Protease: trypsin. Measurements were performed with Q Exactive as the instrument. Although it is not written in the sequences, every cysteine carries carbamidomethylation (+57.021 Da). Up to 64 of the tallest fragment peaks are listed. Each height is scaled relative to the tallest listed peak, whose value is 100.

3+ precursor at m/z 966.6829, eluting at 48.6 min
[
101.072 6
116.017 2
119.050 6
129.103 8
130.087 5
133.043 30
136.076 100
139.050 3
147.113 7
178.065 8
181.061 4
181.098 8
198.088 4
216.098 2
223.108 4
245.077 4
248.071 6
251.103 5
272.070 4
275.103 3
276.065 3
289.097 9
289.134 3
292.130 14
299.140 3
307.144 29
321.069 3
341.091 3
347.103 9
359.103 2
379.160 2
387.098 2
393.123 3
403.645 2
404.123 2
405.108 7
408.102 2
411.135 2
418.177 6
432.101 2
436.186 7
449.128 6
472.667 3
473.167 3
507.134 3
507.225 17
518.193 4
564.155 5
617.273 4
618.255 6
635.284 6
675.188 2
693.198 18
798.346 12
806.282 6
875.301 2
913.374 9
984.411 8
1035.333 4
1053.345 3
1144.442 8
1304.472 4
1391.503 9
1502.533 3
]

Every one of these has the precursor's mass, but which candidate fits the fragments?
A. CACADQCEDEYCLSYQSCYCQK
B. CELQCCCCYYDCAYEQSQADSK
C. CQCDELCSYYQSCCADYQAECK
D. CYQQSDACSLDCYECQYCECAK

C, CQCDELCSYYQSCCADYQAECK.

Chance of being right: 99%
Peak identities: 101.07 [Imm-Q], 129.10 [y1-H2O], 130.09 [y1-NH3], 133.04 [a1], 136.08 [Imm-Y], 147.11 [y1], 198.09 [internal QS-H2O], 216.10 [internal QS], 223.11 [internal SY-CO], 245.08 [internal DE], 248.07 [internal CS], 251.10 [internal SY], 272.07 [b2-NH3], 276.07 [internal CD], 289.10 [b2], 289.13 [y2-H2O], 292.13 [internal YQ], 307.14 [y2], 321.07 [internal CC], 347.10 [internal CAD], 379.16 [internal YQS], 387.10 [internal CDE-H2O], 393.12 [internal CSY-H2O], 404.12 [internal QCD], 405.11 [internal CDE], 408.10 [internal SCC], 411.14 [internal CSY], 418.18 [y3-H2O], 432.10 [b3-NH3], 436.19 [y3], 449.13 [b3], 507.13 [internal CCAD], 507.23 [y4], 518.19 [internal CDEL], 564.16 [b4], 617.27 [y5-H2O], 618.26 [y5-NH3], 635.28 [y5], 675.19 [b5-H2O], 693.20 [b5], 798.35 [y6], 806.28 [b6], 913.37 [y7], 984.41 [y8], 1035.33 [b8-H2O], 1053.35 [b8], 1144.44 [y9], 1304.47 [y10], 1391.50 [y11], 1502.53 [y12-NH3]